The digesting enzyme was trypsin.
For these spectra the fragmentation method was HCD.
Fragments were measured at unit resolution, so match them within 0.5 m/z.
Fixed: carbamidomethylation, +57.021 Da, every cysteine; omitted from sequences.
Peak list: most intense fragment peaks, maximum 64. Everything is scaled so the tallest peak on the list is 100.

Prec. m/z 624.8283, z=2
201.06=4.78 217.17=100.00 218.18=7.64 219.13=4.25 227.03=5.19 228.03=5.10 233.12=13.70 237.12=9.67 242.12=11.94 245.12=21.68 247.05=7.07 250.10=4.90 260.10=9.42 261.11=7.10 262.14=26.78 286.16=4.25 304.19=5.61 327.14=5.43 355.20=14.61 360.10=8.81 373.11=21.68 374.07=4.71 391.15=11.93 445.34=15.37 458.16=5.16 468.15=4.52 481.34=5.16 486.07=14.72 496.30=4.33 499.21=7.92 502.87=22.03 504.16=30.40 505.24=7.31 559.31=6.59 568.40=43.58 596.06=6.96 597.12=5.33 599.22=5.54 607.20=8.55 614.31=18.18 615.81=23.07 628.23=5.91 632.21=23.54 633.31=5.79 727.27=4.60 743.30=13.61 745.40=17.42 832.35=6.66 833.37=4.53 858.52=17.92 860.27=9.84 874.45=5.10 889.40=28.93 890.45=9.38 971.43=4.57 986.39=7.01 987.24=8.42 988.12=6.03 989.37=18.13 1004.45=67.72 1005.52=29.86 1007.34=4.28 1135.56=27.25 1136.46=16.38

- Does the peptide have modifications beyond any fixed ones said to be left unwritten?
  No modification to report.

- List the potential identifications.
    IMDGSIKLEDK, probability 0.99

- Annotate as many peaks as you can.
  217.17 = a2; 227.03 = b2-18; 245.12 = b2; 262.14 = y2; 360.10 = b3; 373.11 = y3-18 or y6^2; 391.15 = y3; 445.34 = y8^2; 486.07 = b5-18; 502.87 = y9^2; 504.16 = b5 or y4; 568.40 = y10^2; 599.22 = b6-18; 614.31 = y5-18; 615.81 = p-18^2; 632.21 = y5; 633.31 = y5 isotope; 745.40 = y6 or b7; 832.35 = y7; 833.37 = y7 isotope; 858.52 = b8; 889.40 = y8; 890.45 = y8 isotope; 986.39 = y9-18; 1004.45 = y9; 1005.52 = y9 isotope; 1135.56 = y10; 1136.46 = y10 isotope

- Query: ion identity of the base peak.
  m/z 217.17 corresponds to a2, i.e. the first 2 residues (IM), charge 1+, minus CO.